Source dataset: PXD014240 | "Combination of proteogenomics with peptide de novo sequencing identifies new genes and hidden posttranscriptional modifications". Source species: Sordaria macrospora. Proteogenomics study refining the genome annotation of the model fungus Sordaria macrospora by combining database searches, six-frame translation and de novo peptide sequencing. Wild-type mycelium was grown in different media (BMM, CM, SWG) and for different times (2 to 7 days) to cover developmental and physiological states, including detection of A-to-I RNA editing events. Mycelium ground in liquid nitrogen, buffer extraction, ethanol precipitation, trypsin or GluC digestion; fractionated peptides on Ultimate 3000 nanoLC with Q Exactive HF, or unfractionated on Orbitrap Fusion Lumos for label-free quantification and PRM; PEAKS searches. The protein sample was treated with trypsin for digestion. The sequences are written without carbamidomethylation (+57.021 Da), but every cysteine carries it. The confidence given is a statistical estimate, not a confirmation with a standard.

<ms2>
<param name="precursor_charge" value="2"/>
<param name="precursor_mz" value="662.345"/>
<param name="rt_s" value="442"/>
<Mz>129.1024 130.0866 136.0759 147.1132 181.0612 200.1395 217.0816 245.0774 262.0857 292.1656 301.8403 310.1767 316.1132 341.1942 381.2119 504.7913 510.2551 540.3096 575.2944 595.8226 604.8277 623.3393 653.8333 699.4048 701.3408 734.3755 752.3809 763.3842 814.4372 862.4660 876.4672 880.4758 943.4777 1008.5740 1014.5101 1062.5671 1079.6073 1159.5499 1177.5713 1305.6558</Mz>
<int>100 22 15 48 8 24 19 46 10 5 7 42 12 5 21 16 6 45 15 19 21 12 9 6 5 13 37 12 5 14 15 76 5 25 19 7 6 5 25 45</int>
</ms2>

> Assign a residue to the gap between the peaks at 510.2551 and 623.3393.
The separation is 113.0842, consistent with leucine or isoleucine (L/I) at residue mass 113.0841.

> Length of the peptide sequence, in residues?
11 residues in total.

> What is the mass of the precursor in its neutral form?
With 1.00728 as the proton mass, (m/z − 1.00728) × 2 = 1322.675 Da.

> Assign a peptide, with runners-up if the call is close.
{"DEAKKEIEAYK": "almost certain"}

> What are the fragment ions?
mz,ion
129.10,y1-H2O
130.09,y1-NH3
136.08,Imm-Y
147.11,y1
200.14,internal-AK
217.08,a2
245.08,b2
292.17,y2-H2O
310.18,y2
316.11,b3
381.21,y3
504.79,y8^2
510.26,y4
540.31,y9^2
595.82,y10-H2O^2
604.83,y10^2
623.34,y5
653.83,precursor-NH3^2
701.34,b6
734.38,y6-H2O
752.38,y6
814.44,b7
862.47,y7-H2O
880.48,y7
943.48,b8
1008.57,y8
1014.51,b9
1062.57,y9-NH3
1079.61,y9
1159.55,b10-H2O
1177.57,b10

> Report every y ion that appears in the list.
y1, y2, y3, y4, y5, y6, y7, y8, y9 and y10.